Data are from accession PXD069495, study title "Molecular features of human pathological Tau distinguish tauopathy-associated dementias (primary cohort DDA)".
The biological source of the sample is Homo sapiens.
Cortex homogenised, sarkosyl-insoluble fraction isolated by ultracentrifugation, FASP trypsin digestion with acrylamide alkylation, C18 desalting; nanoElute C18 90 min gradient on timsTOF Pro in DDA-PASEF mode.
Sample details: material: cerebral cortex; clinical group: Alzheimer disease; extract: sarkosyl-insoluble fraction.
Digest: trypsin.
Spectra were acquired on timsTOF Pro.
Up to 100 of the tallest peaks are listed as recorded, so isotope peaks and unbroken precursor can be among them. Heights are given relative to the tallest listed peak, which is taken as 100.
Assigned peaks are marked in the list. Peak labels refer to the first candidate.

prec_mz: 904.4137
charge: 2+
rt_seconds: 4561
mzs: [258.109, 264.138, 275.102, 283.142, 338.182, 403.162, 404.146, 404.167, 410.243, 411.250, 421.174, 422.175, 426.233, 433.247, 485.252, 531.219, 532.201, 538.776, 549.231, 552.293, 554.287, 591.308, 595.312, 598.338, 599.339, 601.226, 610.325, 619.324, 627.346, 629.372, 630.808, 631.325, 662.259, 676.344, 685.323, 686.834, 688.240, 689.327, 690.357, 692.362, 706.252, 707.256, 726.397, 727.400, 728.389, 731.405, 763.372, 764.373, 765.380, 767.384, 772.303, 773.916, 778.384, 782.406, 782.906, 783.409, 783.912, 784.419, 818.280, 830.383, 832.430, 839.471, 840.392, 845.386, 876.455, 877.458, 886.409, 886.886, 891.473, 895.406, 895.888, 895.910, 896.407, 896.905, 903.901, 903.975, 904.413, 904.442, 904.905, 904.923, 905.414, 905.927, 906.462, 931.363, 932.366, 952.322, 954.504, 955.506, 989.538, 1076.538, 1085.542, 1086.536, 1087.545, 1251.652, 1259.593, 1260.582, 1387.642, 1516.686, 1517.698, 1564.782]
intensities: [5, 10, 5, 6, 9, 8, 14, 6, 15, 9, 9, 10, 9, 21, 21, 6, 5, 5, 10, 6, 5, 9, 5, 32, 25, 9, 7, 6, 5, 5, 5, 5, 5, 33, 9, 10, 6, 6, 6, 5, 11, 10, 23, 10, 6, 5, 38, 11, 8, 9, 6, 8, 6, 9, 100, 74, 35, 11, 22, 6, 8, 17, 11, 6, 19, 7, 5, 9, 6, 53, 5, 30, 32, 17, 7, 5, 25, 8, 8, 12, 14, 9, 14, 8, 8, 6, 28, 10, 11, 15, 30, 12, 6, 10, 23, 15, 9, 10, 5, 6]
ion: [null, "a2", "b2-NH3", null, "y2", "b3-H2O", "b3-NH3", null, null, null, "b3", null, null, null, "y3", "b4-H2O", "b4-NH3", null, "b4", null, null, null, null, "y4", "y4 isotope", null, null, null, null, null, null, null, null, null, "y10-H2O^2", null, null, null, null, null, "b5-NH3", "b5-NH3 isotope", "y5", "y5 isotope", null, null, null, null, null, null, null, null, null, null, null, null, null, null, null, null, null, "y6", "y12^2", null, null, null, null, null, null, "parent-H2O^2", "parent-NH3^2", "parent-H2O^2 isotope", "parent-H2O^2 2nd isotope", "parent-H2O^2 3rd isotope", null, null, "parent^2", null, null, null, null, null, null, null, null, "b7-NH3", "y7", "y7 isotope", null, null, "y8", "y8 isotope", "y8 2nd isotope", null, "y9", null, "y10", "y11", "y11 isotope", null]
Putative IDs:
* QYEQC(pam)MDLQLFYR: firm
PTMs: propionamide on C5
Precursor error: +3.3 ppm
Cleavages seen: 11 of 12
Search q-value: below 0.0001
Protein's organism: Homo sapiens
Precursor neutral mass: 1806.813 Da
Termini: one end was not made by the enzyme